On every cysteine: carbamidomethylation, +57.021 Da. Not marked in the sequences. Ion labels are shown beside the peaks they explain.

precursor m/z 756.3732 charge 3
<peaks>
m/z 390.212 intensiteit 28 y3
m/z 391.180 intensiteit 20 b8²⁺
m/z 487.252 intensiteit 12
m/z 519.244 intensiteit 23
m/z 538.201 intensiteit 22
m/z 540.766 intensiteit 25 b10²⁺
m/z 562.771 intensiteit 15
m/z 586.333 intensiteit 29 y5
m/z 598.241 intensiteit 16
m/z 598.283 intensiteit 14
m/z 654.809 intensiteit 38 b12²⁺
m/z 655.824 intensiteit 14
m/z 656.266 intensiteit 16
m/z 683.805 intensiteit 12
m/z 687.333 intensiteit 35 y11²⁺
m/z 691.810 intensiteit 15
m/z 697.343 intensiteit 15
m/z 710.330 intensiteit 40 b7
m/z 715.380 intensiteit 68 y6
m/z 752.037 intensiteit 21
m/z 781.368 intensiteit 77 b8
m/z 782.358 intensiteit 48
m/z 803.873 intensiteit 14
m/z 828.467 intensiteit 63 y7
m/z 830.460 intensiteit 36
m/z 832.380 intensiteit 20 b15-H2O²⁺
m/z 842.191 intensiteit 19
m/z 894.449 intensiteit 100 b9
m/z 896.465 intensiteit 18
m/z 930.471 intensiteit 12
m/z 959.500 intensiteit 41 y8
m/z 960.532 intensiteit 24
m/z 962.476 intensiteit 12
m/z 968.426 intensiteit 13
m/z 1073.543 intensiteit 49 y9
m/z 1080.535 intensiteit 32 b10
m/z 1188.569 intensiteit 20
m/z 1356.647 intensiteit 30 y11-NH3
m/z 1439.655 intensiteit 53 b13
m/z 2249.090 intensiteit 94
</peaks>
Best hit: GHAEMAIALWNNMLEPVGWK
Confidence: almost certain, 99%
PTMs: none
Theoretical neutral mass: 2266.1027 Da
Precursor mass error: -2.2 ppm
Share of listed intensity explained: 60%
Organism: Mus musculus
Order not fixed by the main ion series: G1-I7, P16-V17, G18-K20

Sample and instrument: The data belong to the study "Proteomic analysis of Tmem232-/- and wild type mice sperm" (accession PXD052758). The biological source of the sample is Mus musculus. Conditions of this sample: material: sperm from caudal epididymis; time: 8 weeks old; multiplexed genotypes: Tmem232 knockout and wild type. The sample was digested using trypsin. MS/MS acquired on timsTOF Pro. Charge deconvolution was applied to those fragments whose charge was readable.